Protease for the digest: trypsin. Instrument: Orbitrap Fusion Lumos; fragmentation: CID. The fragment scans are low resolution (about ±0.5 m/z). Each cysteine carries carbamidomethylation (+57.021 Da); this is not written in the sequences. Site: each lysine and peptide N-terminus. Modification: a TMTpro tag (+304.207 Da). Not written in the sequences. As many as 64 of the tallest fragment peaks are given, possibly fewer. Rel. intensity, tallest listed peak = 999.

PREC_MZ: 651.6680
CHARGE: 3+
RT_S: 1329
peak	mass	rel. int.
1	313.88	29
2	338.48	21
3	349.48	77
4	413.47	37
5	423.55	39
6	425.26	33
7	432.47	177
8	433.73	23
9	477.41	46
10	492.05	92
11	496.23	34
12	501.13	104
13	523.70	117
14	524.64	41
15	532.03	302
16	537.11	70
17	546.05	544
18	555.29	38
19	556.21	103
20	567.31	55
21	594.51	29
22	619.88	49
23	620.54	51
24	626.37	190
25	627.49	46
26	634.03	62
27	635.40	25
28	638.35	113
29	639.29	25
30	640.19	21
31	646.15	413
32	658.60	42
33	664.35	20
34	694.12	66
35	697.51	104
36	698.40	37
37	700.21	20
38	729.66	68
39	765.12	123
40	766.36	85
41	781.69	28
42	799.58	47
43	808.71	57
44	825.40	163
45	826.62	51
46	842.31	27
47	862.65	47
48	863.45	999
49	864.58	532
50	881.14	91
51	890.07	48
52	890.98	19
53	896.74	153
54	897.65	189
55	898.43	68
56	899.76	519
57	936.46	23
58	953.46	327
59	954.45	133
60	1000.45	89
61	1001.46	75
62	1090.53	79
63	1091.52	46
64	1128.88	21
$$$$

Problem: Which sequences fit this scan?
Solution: SYAAQQHPQAAASYR, 99%

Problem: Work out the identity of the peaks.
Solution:
y3	425.26
y8^2+	432.47
y4	496.23
y9^2+	501.13
b7^2+	546.05
b2	555.29
y10-NH3^2+ or y10-H2O^2+	556.21
y5	567.31
b3	626.37
b3 iso1	627.49
y6	638.35
y6 iso1	639.29
y12^2+	664.35
b4	697.51
b4 iso1	698.40
b12^2+	765.12
b5	825.40
y8	863.45
y8 iso1	864.58
b14-H2O^2+	881.14
b14^2+	890.07
b6-NH3	936.46
b6	953.46
b6 iso1	954.45
y9	1000.45
b7	1090.53
b7 iso1	1091.52

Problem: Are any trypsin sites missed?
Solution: The peptide contains none.